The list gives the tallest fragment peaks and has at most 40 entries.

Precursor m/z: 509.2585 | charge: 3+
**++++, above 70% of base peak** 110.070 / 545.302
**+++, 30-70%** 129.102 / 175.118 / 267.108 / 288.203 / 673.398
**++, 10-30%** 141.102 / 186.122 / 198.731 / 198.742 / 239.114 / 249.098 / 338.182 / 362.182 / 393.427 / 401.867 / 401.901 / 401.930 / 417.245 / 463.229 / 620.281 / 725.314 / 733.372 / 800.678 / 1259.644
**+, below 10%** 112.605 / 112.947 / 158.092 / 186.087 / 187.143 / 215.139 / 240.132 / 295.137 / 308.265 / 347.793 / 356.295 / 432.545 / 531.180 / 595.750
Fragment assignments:
110.070  imm H
158.092  y1-NH3
175.118  y1
187.143  internal LT-CO
215.139  internal LT
239.114  a2
249.098  b2-H2O
267.108  b2
288.203  y2
362.182  b3-H2O
417.245  y3
463.229  b4-H2O
545.302  y4
673.398  y5
725.314  b6
1259.644  y10
Plausible peptides: {"HELTEDQKQEIR": "very high, 99%"}
Modified residues: none; Calculated mass: 1524.7532 Da; Error: +0.3 ppm; Bonds covered: 7 of 11; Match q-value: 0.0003; Source protein: Centrin-related (A0A3Q0KMH4)

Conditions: Biological source: Schistosoma mansoni. Recorded for this sample: material: esophageal fragment of adult worm; time: adult, 45 days after mouse infection. The sample was digested using trypsin. Recorded on Q Exactive HF.